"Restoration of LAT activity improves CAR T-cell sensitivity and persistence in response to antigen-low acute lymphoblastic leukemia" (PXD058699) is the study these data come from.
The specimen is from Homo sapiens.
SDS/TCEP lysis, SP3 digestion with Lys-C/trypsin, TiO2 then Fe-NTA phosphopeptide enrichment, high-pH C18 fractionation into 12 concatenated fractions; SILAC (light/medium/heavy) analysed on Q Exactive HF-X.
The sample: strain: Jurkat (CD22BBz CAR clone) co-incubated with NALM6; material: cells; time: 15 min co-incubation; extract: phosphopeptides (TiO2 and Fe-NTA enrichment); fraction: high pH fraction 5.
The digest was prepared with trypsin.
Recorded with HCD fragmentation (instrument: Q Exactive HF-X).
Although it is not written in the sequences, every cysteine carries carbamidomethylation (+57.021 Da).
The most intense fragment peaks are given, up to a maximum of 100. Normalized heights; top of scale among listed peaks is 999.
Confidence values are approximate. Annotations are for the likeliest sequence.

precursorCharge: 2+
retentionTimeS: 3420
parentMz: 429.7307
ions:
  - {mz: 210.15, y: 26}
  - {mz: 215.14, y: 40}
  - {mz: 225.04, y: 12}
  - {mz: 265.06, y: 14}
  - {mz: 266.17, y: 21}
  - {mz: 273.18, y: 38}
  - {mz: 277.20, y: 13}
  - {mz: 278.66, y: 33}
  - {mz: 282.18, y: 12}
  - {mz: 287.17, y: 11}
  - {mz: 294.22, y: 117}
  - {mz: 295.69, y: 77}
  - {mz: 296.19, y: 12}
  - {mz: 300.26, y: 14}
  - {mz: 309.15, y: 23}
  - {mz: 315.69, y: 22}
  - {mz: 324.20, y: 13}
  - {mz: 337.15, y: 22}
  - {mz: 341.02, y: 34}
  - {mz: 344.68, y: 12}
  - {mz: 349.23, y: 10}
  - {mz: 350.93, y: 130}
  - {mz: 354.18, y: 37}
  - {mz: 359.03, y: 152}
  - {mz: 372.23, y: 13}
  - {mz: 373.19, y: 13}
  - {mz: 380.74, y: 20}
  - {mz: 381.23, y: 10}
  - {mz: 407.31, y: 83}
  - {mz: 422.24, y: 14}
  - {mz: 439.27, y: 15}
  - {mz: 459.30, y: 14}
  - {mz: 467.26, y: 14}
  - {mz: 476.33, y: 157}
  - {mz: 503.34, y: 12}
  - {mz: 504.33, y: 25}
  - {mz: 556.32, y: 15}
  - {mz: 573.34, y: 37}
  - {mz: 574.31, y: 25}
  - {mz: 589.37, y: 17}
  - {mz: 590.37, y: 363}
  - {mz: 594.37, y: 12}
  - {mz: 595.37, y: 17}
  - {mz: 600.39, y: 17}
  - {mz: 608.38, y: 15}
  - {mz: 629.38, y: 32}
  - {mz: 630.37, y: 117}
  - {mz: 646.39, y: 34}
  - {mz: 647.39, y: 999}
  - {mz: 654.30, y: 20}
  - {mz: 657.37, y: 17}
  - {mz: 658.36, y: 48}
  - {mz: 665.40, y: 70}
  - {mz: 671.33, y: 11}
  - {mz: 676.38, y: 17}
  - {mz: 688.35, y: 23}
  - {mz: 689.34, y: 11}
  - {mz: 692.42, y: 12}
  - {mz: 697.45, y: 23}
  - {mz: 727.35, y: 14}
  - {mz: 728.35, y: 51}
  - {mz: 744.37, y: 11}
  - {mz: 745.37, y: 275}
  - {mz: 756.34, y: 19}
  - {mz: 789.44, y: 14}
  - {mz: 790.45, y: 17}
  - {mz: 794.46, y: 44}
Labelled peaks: 294.22 -> y2; 407.31 -> y3; 688.35 -> y5; 344.68 -> y5^2+; 745.37 -> y6; 373.19 -> y6^2+; 277.20 -> y2-NH3; 476.33 -> y4-H3PO4; 590.37 -> y5-H3PO4; 671.33 -> y5-NH3; 295.69 -> y5-H3PO4^2+; 647.39 -> y6-H3PO4; 728.35 -> y6-NH3; 324.20 -> y6-H3PO4^2+; 354.18 -> b4-H3PO4; 467.26 -> b5-H3PO4; 380.74 -> precursor-H3PO4^2+
Peptide call: LGNS(ph)LLR(+6), 0.99
Mods: phosphorylation on S4 and a heavy SILAC label on R7
Monoisotopic mass: 857.4467 Da
Bonds covered: 4 of 6
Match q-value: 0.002
Source protein: Nuclear mitotic apparatus protein 1 (NUMA1, Q14980)
Location: 2059-2065
Protein's organism: Homo sapiens
Precursor neutral mass: 857.447 Da
Order not fixed by the main ion series: N3-S4, L6-R7